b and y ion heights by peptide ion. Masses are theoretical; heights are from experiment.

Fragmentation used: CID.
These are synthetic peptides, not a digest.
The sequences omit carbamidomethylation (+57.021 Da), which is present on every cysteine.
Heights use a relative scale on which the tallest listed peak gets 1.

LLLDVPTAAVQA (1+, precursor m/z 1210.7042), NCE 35
455.286 : 0.03 (b4)
554.355 : 0.06 (b5)
651.408 : 0.01 (b6)
657.357 : 1.00 (y7)
752.455 : 0.04 (b7)
756.425 : 0.10 (y8)
823.492 : 0.37 (b8)
894.529 : 0.81 (b9)
984.536 : 0.09 (y10)
993.598 : 0.79 (b10)
1121.656 : 0.66 (b11)

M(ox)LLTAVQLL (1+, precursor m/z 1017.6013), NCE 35
373.245 : 0.02 (y3)
374.211 : 0.04 (b3)
472.313 : 0.02 (y4)
475.258 : 0.04 (b4)
543.350 : 0.02 (y5)
546.296 : 0.09 (b5)
644.398 : 0.06 (y6)
645.364 : 0.39 (b6)
757.482 : 0.03 (y7)
773.423 : 0.47 (b7)
870.566 : 0.01 (y8)
886.507 : 1.00 (b8)

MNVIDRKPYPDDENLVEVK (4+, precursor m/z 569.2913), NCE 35
188.116 : 0.01 (y3^2)
237.650 : 0.02 (y4^2)
246.091 : 0.08 (b2)
246.181 : 0.08 (y2)
286.494 : 0.01 (b7^3)
294.192 : 0.03 (y5^2)
318.845 : 0.01 (b8^3)
345.159 : 0.02 (b3)
351.213 : 0.07 (y6^2)
365.189 : 0.01 (b6^2)
373.199 : 0.01 (b9^3)
375.224 : 0.18 (y3)
405.550 : 0.01 (b10^3)
415.735 : 0.01 (y7^2)
429.237 : 0.01 (b7^2)
443.892 : 0.03 (b11^3)
458.243 : 0.01 (b4)
473.248 : 0.01 (y8^2)
474.292 : 0.65 (y4)
477.763 : 0.01 (b8^2)
482.234 : 0.06 (b12^3)
515.931 : 0.11 (y13^3)
525.249 : 0.45 (b13^3)
530.761 : 0.01 (y9^2)
559.295 : 0.02 (b9^2)
563.263 : 0.01 (b14^3)
567.965 : 0.01 (y14^3)
573.270 : 0.01 (b5)
579.288 : 0.01 (y10^2)
587.376 : 0.14 (y5)
600.958 : 0.14 (b15^3)
606.307 : 0.01 (y15^3)
633.980 : 0.09 (b16^3)
665.335 : 0.05 (b11^2)
676.995 : 0.09 (b17^3)
677.025 : 0.09 (y17^3)
701.419 : 0.19 (y6)
709.346 : 0.08 (y12^2)
710.018 : 0.05 (b18^3)
715.039 : 0.02 (y18^3)
722.848 : 0.13 (b12^2)
729.371 : 0.01 (b6)
773.393 : 0.01 (y13^2)
787.369 : 0.28 (b13^2)
830.462 : 0.01 (y7)
844.391 : 1.00 (b14^2)
851.444 : 0.01 (y14^2)
857.466 : 0.01 (b7)
900.933 : 0.15 (b15^2)
908.957 : 0.01 (y15^2)
945.489 : 0.01 (y8)
950.467 : 0.01 (b16^2)
954.519 : 0.01 (b8)
965.499 : 0.01 (y16^2)
1014.988 : 0.03 (b17^2)
1015.034 : 0.03 (y17^2)
1064.523 : 0.01 (b18^2)
1117.582 : 0.01 (b9)

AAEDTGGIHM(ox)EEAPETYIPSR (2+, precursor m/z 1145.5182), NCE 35
359.204 : 0.36 (y3)
387.151 : 0.01 (b4)
472.288 : 0.15 (y4)
488.199 : 0.01 (b5)
500.214 : 0.01 (b10^2)
545.220 : 0.02 (b6)
564.735 : 0.01 (b11^2)
602.242 : 0.04 (b7)
629.256 : 0.01 (b12^2)
635.351 : 0.11 (y5)
713.301 : 0.02 (b14^2)
715.326 : 0.10 (b8)
736.399 : 0.27 (y6)
777.822 : 0.01 (b15^2)
788.359 : 0.15 (y13^2)
828.346 : 0.01 (b16^2)
844.901 : 0.03 (y14^2)
852.385 : 0.34 (b9)
865.441 : 0.05 (y7)
873.412 : 0.03 (y15^2)
901.923 : 0.14 (y16^2)
909.878 : 0.01 (b17^2)
952.446 : 0.35 (y17^2)
962.494 : 1.00 (y8)
966.420 : 0.01 (b18^2)
999.420 : 0.16 (b10)
1009.960 : 0.15 (y18^2)
1033.531 : 0.51 (y9)
1058.462 : 0.01 (b20^2)
1074.481 : 0.03 (y19^2)
1128.463 : 0.25 (b11)
1162.574 : 0.20 (y10)
1257.505 : 0.23 (b12)
1291.616 : 0.30 (y11)
1328.542 : 0.48 (b13)
1425.595 : 0.01 (b14)
1438.652 : 0.29 (y12)
1554.638 : 0.09 (b15)
1575.711 : 0.40 (y13)
1655.685 : 0.02 (b16)
1688.795 : 0.02 (y14)
1745.816 : 0.02 (y15)
1802.838 : 0.01 (y16)
1818.749 : 0.05 (b17)
1903.885 : 0.02 (y17)
1931.833 : 0.32 (b18)

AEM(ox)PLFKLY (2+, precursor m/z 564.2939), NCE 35
182.081 : 0.11 (y1)
201.087 : 0.04 (b2)
295.165 : 0.11 (y2)
342.210 : 0.01 (y5^2)
348.122 : 0.25 (b3)
390.736 : 0.01 (y6^2)
417.215 : 0.01 (b7^2)
423.260 : 0.29 (y3)
445.175 : 0.01 (b4)
464.254 : 0.62 (y7^2)
473.757 : 0.28 (b8^2)
528.775 : 0.03 (y8^2)
558.259 : 0.02 (b5)
570.329 : 0.05 (y4)
683.413 : 0.02 (y5)
705.328 : 0.28 (b6)
780.465 : 1.00 (y6)
833.423 : 0.11 (b7)
927.501 : 0.11 (y7)
946.507 : 0.39 (b8)
1056.543 : 0.01 (y8)

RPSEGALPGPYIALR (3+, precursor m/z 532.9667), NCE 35
171.100 : 0.01 (b3^2)
175.119 : 0.01 (y1)
180.124 : 0.01 (y3^2)
236.666 : 0.01 (y4^2)
254.161 : 0.01 (b2)
264.132 : 0.01 (b5^2)
288.203 : 0.01 (y2)
299.651 : 0.02 (b6^2)
318.197 : 0.01 (y5^2)
341.193 : 0.01 (b3)
356.193 : 0.18 (b7^2)
359.240 : 0.01 (y3)
366.724 : 0.05 (y6^2)
395.235 : 0.01 (y7^2)
404.719 : 0.03 (b8^2)
433.230 : 0.05 (b9^2)
443.761 : 1.00 (y8^2)
470.236 : 0.01 (b4)
472.324 : 0.01 (y4)
481.756 : 0.01 (b10^2)
500.303 : 0.05 (y9^2)
563.288 : 0.01 (b11^2)
564.332 : 0.01 (y11^2)
598.294 : 0.11 (b6)
619.830 : 0.02 (b12^2)
628.854 : 0.01 (y12^2)
635.388 : 0.01 (y5)
655.349 : 0.01 (b13^2)
672.370 : 0.01 (y13^2)
711.378 : 0.42 (b7)
720.896 : 0.01 (y14^2)
732.440 : 0.05 (y6)
789.462 : 0.03 (y7)
808.431 : 0.01 (b8)
865.453 : 0.02 (b9)
886.515 : 0.17 (y8)
962.505 : 0.01 (b10)
999.599 : 0.01 (y9)
1125.569 : 0.01 (b11)
1238.653 : 0.01 (b12)